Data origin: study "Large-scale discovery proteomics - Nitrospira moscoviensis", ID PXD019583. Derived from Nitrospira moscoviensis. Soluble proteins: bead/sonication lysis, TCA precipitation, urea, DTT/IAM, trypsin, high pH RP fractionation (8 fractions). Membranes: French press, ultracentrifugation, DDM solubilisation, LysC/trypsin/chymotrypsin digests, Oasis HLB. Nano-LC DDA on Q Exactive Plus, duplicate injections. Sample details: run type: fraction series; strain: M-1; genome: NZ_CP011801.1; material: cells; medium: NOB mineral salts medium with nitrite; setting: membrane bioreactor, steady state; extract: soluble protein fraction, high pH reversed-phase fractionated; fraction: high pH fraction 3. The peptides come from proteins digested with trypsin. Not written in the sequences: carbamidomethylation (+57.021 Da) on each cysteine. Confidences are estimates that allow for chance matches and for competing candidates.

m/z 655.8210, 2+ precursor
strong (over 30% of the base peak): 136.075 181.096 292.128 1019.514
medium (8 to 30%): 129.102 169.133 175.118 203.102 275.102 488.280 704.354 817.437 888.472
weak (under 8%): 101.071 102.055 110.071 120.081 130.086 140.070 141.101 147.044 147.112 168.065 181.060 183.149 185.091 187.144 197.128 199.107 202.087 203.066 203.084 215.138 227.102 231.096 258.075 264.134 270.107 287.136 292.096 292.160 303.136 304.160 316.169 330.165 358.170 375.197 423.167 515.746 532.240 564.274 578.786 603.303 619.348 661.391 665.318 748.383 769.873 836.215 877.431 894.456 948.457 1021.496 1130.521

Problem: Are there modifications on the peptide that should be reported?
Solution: No.

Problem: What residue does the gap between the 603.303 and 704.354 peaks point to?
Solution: Peak-to-peak difference 101.051; matches threonine (T), residue mass 101.048.

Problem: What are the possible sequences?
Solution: YQMAITDIAER
Probability correct: 0.99
Could also be: none

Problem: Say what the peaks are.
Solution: 101.071 -> imm(Q); 102.055 -> imm(E); 136.075 -> imm(Y); 175.118 -> y1; 187.144 -> int. IT-CO; 197.128 -> int. IT-H2O; 203.084 -> int. MA; 215.138 -> int. IT; 264.134 -> a2; 275.102 -> b2-NH3; 287.136 -> y2-NH3; 292.128 -> b2; 304.160 -> y2; 316.169 -> int. MAI; 330.165 -> int. ITD; 358.170 -> y3-NH3; 375.197 -> y3; 423.167 -> b3; 488.280 -> y4; 603.303 -> y5; 704.354 -> y6; 817.437 -> y7; 888.472 -> y8; 1019.514 -> y9

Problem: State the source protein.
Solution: 2-oxoisovalerate dehydrogenase, alpha subunit (TPP-binding module) (bkdAA, A0A0K2G7D8), residues 191 to 201.